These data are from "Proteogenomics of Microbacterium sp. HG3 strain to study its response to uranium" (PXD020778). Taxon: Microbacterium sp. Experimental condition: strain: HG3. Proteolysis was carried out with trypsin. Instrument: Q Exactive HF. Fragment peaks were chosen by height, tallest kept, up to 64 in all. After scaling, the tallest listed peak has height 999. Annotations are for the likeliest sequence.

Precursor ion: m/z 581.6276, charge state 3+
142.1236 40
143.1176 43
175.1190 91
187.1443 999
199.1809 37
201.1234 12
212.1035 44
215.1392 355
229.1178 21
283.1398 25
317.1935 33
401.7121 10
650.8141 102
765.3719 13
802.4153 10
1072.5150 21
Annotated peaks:
y1 +R	175.1190
y3 +AA	317.1935
y7	802.4153
y7(2+)	401.7121
y12(2+)	650.8141
b2 +TL	215.1392
a2	187.1443
ID-CO internal	201.1234
PN internal	212.1035
ID internal	229.1178
PNA internal	283.1398
Best hit: TLIDPNATDEAREAAR
Match confidence: 90%
Precursor error: +0.8 ppm
Intensity explained: 92%
Bonds covered: 5 of 15
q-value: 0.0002
Precursor neutral mass: 1741.861 Da